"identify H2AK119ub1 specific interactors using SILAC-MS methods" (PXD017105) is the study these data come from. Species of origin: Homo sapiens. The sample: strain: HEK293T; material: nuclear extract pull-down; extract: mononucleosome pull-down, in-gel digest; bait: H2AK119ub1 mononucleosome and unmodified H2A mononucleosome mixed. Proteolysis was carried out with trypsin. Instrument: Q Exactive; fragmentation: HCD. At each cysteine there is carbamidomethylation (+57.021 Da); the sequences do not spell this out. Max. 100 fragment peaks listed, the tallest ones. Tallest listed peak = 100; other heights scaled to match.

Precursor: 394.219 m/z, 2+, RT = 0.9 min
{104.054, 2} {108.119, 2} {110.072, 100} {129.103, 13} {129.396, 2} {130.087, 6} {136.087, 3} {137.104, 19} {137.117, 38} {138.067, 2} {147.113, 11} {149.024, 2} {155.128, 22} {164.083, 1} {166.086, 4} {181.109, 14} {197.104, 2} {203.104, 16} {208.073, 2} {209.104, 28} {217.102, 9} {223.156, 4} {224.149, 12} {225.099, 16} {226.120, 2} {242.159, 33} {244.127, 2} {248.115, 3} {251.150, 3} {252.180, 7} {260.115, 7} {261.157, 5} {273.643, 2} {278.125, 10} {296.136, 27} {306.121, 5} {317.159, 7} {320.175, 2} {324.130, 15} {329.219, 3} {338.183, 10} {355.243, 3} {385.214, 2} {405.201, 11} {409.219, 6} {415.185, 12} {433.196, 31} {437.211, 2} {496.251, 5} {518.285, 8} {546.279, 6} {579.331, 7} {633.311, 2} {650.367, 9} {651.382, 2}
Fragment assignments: 155.128 = y1; 242.159 = y2; 355.243 = y3; 579.331 = y5; 650.367 = y6; 209.104 = b2; 296.136 = b3; 433.196 = b4; 217.102 = b4^2; 546.279 = b5; 273.643 = b5^2; 633.311 = b6; 317.159 = b6^2; 137.117 = y1-H2O; 224.149 = y2-H2O; 278.125 = b3-H2O; 415.185 = b4-H2O; 181.109 = a2; 405.201 = a4; 518.285 = a5; 385.214 = precursor-H2O^2; 197.104 = internal SH-CO; 223.156 = internal HI-CO; 225.099 = internal SH; 251.150 = internal HI; 338.183 = internal SHI; 409.219 = internal ASHI; 110.072 = imm H
Call: HASHISK[+8.0142]
Confidence in the match: 99%
Other candidates: none
PTMs: a heavy SILAC label on K7
Formula: C27[13C]6H54N10[15N]2O10
Bonds covered: 6 of 6
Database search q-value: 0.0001
Source protein: Poly [ADP-ribose] polymerase 1 (PARP1, P09874)
Location: 934-940
Observed mass: 786.423 Da